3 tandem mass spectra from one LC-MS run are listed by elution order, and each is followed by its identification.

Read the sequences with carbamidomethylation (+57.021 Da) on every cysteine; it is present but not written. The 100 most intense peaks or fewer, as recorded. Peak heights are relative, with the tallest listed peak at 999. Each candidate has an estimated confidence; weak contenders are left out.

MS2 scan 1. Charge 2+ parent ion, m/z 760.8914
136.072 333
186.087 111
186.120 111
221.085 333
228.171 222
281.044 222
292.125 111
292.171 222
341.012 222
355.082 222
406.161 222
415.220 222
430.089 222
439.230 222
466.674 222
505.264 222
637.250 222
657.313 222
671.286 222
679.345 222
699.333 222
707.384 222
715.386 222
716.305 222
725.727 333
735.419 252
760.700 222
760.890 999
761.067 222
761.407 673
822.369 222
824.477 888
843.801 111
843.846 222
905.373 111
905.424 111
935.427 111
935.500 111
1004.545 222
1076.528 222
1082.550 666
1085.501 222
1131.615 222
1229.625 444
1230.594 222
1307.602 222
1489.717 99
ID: YKFEEPYLLYR
Est. probability: 90%
Share of listed intensity explained: 22% | Bond coverage: 3 of 10 | Order not fixed by the main ion series: Y1-K2, P6-R11
Fragment matches:
| m/z | ion |
|---|---|
| 824.477 | y6 |
| 1082.550 | y8 |
| 1229.625 | y9 |
| 292.171 | b2 |
| 439.230 | b3 |
| 935.500 | y7-H2O |
| 406.161 | internal FEE |

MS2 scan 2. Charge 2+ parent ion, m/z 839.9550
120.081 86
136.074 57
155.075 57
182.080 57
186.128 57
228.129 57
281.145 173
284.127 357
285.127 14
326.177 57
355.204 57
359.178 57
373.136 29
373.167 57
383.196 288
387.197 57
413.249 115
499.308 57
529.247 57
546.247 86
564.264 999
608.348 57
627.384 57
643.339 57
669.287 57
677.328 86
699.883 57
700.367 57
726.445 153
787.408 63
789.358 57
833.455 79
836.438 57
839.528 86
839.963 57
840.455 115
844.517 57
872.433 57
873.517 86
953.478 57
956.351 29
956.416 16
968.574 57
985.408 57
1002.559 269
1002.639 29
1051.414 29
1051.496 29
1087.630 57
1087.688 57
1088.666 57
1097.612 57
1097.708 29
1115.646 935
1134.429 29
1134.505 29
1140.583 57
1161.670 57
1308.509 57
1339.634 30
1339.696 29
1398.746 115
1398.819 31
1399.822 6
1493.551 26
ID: LTGKQVVFEIPGEVY
Est. probability: 99%
Share of listed intensity explained: 53% | Bond coverage: 7 of 14 | Order not fixed by the main ion series: L1-V6, P11-E13
Fragment matches:
| m/z | ion |
|---|---|
| 182.080 | y1 |
| 281.145 | y2 |
| 564.264 | y5 |
| 953.478 | y8 |
| 627.384 | b6 |
| 726.445 | b7 |
| 873.517 | b8 |
| 1002.559 | b9 |
| 1115.646 | b10 |
| 1398.746 | b13 |
| 699.883 | b13²⁺ |
| 546.247 | y5-H2O |
| 1097.612 | b10-H2O |
| 413.249 | internal GKQV |
| 120.081 | imm F |
| 136.074 | imm Y |

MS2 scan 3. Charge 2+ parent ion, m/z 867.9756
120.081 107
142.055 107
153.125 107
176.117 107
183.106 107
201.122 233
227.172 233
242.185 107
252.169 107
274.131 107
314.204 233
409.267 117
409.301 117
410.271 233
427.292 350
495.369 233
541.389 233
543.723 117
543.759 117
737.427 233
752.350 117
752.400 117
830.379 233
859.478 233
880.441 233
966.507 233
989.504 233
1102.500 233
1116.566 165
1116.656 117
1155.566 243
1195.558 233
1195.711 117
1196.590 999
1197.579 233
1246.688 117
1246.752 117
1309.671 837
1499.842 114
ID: LLSLIDDLTNWYIR
Est. probability: 90%
Share of listed intensity explained: 16% | Bond coverage: 4 of 13 | Order not fixed by the main ion series: D6-R14
Fragment matches:
| m/z | ion |
|---|---|
| 1195.558 | y9 |
| 227.172 | b2 |
| 314.204 | b3 |
| 427.292 | b4 |
| 859.478 | p-NH3²⁺ |

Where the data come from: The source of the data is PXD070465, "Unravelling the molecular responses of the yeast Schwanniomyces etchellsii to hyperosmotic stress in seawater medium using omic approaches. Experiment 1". Sample details: organism: Schwanniomyces etchellsii; strain: CECT 11406; material: yeast cells. The proteins were cleaved with trypsin. Measured on TripleTOF 6600+.